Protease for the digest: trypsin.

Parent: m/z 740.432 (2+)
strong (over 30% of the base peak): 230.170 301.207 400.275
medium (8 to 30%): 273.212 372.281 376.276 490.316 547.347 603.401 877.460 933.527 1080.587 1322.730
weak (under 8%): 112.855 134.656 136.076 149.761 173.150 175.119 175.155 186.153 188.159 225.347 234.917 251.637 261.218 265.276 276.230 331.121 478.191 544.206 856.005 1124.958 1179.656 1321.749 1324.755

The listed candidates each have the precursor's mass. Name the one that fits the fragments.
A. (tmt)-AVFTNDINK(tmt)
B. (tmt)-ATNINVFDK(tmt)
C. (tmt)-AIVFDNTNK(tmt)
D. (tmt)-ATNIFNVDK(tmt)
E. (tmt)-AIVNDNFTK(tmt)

Answer: A
The matched b and y ions number 10 for A, 3 for B, 4 for C, 3 for D and 3 for E.

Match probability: 99%
Marked peaks: 230.170 is whole tag | 301.207 is b1 | 400.275 is b2 | 603.401 is y3 | 877.460 is b6 | 273.212 is a1 | 490.316 is y2 | 547.347 is b3 | 1080.587 is y7 | 372.281 is a2 | 376.276 is y1 | 933.527 is y6 | 1179.656 is y8 | 478.191 is internal FTND